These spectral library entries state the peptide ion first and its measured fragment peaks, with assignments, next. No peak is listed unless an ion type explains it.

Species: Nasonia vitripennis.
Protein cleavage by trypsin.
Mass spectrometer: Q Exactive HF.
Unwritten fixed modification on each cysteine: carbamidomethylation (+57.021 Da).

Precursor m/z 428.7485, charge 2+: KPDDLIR
(70.066, 24) "immonium P"
(84.081, 100) "immonium K-NH3"
(86.097, 36) "immonium L/I"
(88.039, 1) "immonium D"
(101.108, 7) "a1"
(112.087, 1) "immonium R-NH3"
(158.092, 3) "y1-NH3"
(175.119, 14) "y1"
(209.128, 1) "b2-NH3"
(226.154, 7) "b2"
(288.201, 1) "y2"
(328.113, 1) "internal-PDD"
(341.183, 5) "b3"
(364.700, 12) "y6++"
(401.286, 6) "y3"
(419.742, 4) "prec-H2O++"
(420.234, 16) "prec-NH3++"
(516.313, 6) "y4"
(631.341, 6) "y5"
(728.393, 14) "y6"
Match probability: 99%

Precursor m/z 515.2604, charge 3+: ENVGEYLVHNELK
(110.071, 37) "immonium H"
(129.102, 100) "y1-H2O"
(130.086, 47) "y1-NH3"
(136.075, 79) "immonium Y"
(147.112, 71) "y1"
(226.082, 37) "b2-H2O"
(244.091, 31) "b2"
(260.197, 25) "y2"
(286.140, 12) "internal-VGE"
(315.166, 13) "a3"
(350.134, 24) "internal-GEY"
(361.204, 17) "y6-H2O++"
(463.216, 12) "internal-GEYL"
(503.285, 22) "y4"
(508.281, 27) "y8++"
(563.798, 11) "y9-H2O++"
(564.302, 11) "y9-H2O++ iso1"
(601.314, 45) "y10++"
(623.311, 19) "y5-NH3"
(640.341, 50) "y5"
(739.409, 45) "y6"
(852.496, 30) "y7"
(1015.554, 11) "y8"
Match probability: 90%

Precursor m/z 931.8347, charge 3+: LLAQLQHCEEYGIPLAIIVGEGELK
(199.180, 13) "a2"
(227.174, 10) "b2"
(260.196, 11) "y2"
(282.180, 37) "internal-PLA"
(395.265, 16) "internal-IPLA"
(611.797, 10) "b10++"
(619.870, 18) "y12++"
(632.321, 35) "y6"
(721.838, 15) "b12++"
(731.395, 29) "y7"
(844.479, 40) "y8"
(957.565, 25) "y9"
(964.493, 12) "b8"
(1028.600, 31) "y10"
(1093.535, 9) "b9"
(1119.547, 8) "y20-NH3++"
(1141.698, 11) "y11"
(1222.592, 18) "b10"
(1238.737, 100) "y12"
(1385.672, 12) "b11"
(1442.673, 49) "b12"
(1527.756, 12) "a13"
(1555.756, 49) "b13"
Match probability: 99%

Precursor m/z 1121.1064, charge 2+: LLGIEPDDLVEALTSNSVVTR
(171.113, 9) "internal-LG"
(175.119, 5) "y1"
(199.180, 11) "a2"
(215.139, 2) "internal-LT"
(227.175, 17) "b2"
(243.133, 5) "internal-IE"
(256.202, 2) "a3"
(276.166, 8) "y2"
(284.196, 33) "b3"
(300.155, 12) "internal-GIE"
(328.113, 9) "internal-PDD"
(369.285, 20) "a4"
(375.234, 8) "y3"
(397.281, 8) "b4"
(413.242, 22) "internal-LGIE"
(441.197, 9) "internal-PDDL"
(457.154, 2) "internal-EPDD"
(474.302, 3) "y4"
(498.327, 13) "a5"
(508.311, 2) "b5-H2O"
(526.324, 11) "b5"
(540.266, 8) "internal-PDDLV"
(561.335, 6) "y5"
(669.307, 7) "internal-PDDLVE"
(675.377, 6) "y6"
(762.411, 17) "y7"
(835.416, 3) "b8-H2O"
(849.440, 2) "y16-H2O++"
(853.426, 9) "b8"
(858.441, 9) "y16++"
(863.457, 37) "y8"
(922.972, 2) "y17++"
(948.507, 2) "b9-H2O"
(966.513, 5) "b9"
(976.542, 27) "y9"
(1047.578, 32) "y10"
(1065.577, 3) "b10"
(1158.616, 3) "y11-H2O"
(1176.621, 52) "y11"
(1194.626, 2) "b11"
(1265.664, 2) "b12"
(1275.689, 30) "y12"
(1388.775, 14) "y13"
(1503.801, 11) "y14"
(1618.828, 5) "y15"
(1697.872, 3) "y16-H2O"
(1698.846, 4) "y16-NH3"
(1715.882, 100) "y16"
(1826.924, 5) "y17-H2O"
(1827.905, 5) "y17-NH3"
(1844.934, 21) "y17"
(2015.031, 3) "y19"
Match probability: 99%

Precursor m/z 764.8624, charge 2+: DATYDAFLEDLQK
(120.081, 14) "immonium F"
(129.102, 12) "y1-H2O"
(130.086, 15) "y1-NH3"
(136.075, 44) "immonium Y"
(147.112, 19) "y1"
(159.076, 49) "a2"
(173.091, 2) "internal-AT"
(187.071, 68) "b2"
(201.122, 2) "internal-DL-CO"
(219.113, 11) "internal-AF"
(229.117, 4) "internal-DL"
(233.165, 4) "internal-FL-CO"
(237.122, 52) "internal-TY-CO"
(242.148, 7) "internal-LQ"
(245.075, 3) "internal-ED"
(247.107, 3) "internal-TY-H2O"
(251.103, 2) "internal-YD-CO"
(257.159, 14) "y2-H2O"
(258.145, 22) "y2-NH3"
(260.123, 7) "a3"
(261.158, 9) "internal-FL"
(265.118, 17) "internal-TY"
(270.108, 65) "b3-H2O"
(275.171, 21) "y2"
(279.096, 15) "internal-YD"
(288.118, 58) "b3"
(332.196, 3) "internal-AFL"
(334.139, 14) "internal-DAF"
(350.134, 9) "internal-YDA"
(357.174, 2) "internal-DLQ"
(358.160, 13) "internal-LED"
(362.133, 9) "internal-TYD-H2O"
(380.143, 33) "internal-TYD"
(388.254, 24) "y3"
(423.187, 2) "a4"
(433.170, 16) "b4-H2O"
(447.224, 3) "internal-DAFL"
(451.185, 11) "b4"
(503.281, 40) "y4"
(505.226, 4) "internal-FLED"
(548.196, 12) "b5-H2O"
(566.207, 8) "b5"
(614.309, 7) "y5-H2O"
(619.229, 12) "b6-H2O"
(632.324, 47) "y5"
(637.247, 6) "b6"
(745.406, 64) "y6"
(784.316, 2) "b7"
(892.475, 70) "y7"
(963.513, 60) "y8"
(1060.531, 4) "y9-H2O"
(1061.514, 7) "y9-NH3"
(1078.537, 100) "y9"
(1241.601, 43) "y10"
(1342.645, 9) "y11"
Match probability: 99%

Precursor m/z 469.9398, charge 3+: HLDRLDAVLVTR
(110.071, 100) "immonium H"
(112.087, 4) "immonium R-NH3"
(158.092, 6) "y1-NH3"
(175.119, 34) "y1"
(223.155, 23) "a2"
(251.150, 18) "b2"
(259.139, 8) "y2-NH3"
(276.166, 6) "y2"
(375.234, 18) "y3"
(375.698, 41) "b6++"
(411.217, 12) "b7++"
(460.750, 11) "b8++"
(488.319, 31) "y4"
(500.245, 5) "internal-DRLD"
(521.820, 16) "y9++"
(558.318, 4) "b10-NH3++"
(579.335, 43) "y10++"
(587.387, 9) "y5"
(635.876, 85) "y11++"
(658.424, 25) "y6"
(750.382, 5) "b6"
(773.446, 4) "y7"
(804.401, 4) "b7-NH3"
(821.429, 9) "b7"
(886.534, 4) "y8"
(920.500, 7) "b8"
Match probability: 99%